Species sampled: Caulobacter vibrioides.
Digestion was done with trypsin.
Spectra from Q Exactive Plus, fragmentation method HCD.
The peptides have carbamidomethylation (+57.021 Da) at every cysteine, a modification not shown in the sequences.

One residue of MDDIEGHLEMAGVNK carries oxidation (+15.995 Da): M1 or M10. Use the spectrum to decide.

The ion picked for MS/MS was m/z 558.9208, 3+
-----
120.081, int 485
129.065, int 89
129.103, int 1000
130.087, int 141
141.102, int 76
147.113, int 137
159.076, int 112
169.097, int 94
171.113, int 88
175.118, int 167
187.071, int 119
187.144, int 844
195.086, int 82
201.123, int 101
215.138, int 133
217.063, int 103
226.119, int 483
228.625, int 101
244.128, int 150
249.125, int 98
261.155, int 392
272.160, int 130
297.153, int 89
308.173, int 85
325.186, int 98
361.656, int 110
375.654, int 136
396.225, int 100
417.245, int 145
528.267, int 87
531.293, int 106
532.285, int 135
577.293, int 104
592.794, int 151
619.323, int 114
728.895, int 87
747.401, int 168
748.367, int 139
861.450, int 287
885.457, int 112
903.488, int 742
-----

y11++ at 592.794, y7 at 748.367 and y8 at 861.450 will fit M1 but will not fit M10. It sits on M1: M(ox)DDIEGHLEMAGVNK.

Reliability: 99%
Annotated peaks: 129.103 is y1-H2O; 130.087 is y1-NH3; 147.113 is y1; 244.128 is y2-NH3; 261.155 is y2; 308.173 is int GHL; 417.245 is y4; 528.267 is y10++; 592.794 is y11++; 619.323 is y6; 748.367 is y7; 861.450 is y8